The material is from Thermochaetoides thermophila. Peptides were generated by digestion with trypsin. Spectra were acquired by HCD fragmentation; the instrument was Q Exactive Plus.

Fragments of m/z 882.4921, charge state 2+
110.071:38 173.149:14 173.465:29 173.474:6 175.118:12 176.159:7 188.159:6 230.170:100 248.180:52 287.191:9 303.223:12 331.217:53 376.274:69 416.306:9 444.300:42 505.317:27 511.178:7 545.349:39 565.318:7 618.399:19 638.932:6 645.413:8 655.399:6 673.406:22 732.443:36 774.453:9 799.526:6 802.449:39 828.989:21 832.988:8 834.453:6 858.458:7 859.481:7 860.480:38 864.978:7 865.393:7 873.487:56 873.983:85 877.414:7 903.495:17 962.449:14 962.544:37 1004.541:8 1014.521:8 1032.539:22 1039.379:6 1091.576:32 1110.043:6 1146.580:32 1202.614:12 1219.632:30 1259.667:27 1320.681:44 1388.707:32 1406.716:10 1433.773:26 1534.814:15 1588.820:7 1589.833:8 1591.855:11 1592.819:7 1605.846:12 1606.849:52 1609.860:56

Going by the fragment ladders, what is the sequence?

The 2+ precursor at m/z 882.4921 corresponds to a neutral mass of 1762.970 Da.

y ions: C-terminus first, starting mass water plus a proton (19.018):
y1 376.274: +357.256 = K(+229.16)
y2 505.317: +129.043 = E
y3 618.399: +113.082 = L/I
y4 732.443: +114.044 = N
y 1091.576: +359.133 = a stretch of undetermined residues
y 1219.632: +128.056 = Q
y 1320.681: +101.049 = T
y 1433.773: +113.092 = L/I
MH+ minus the last y ion: 330.20 = T with the terminal +229.16

The b ions, taken from the N-terminus, build up from a proton (1.007):
b1 331.217: +330.210 = T with the terminal +229.16
b2 444.300: +113.083 = L/I
b3 545.349: +101.049 = T
b4 673.406: +128.057 = Q
b5 802.449: +129.043 = E
b6 903.495: +101.046 = T
b7 1032.539: +129.044 = E
b8 1146.580: +114.041 = N
b9 1259.667: +113.087 = L/I
b10 1388.707: +129.040 = E
MH+ less water exceeds the last b ion by 357.26, corresponding to K(+229.16)

The match is the peptide [TMT6plex]-TLTQETENLEK[TMT6plex]. Its calculated mass is 1762.972 Da. These steps cannot tell L from I.

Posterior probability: 99%
Fragment assignments:
m/z 230.170: cleaved tag
m/z 303.223: a1
m/z 331.217: b1
m/z 376.274: y1
m/z 416.306: a2
m/z 444.300: b2
m/z 505.317: y2
m/z 545.349: b3
m/z 618.399: y3
m/z 645.413: a4
m/z 655.399: b4-18
m/z 673.406: b4
m/z 732.443: y4
m/z 774.453: a5
m/z 802.449: b5
m/z 873.487: p-18(2+)
m/z 873.983: p-17(2+)
m/z 903.495: b6
m/z 1004.541: a7
m/z 1014.521: b7-18
m/z 1032.539: b7
m/z 1091.576: y7
m/z 1146.580: b8
m/z 1202.614: y8-17
m/z 1219.632: y8
m/z 1259.667: b9
m/z 1320.681: y9
m/z 1388.707: b10
m/z 1433.773: y10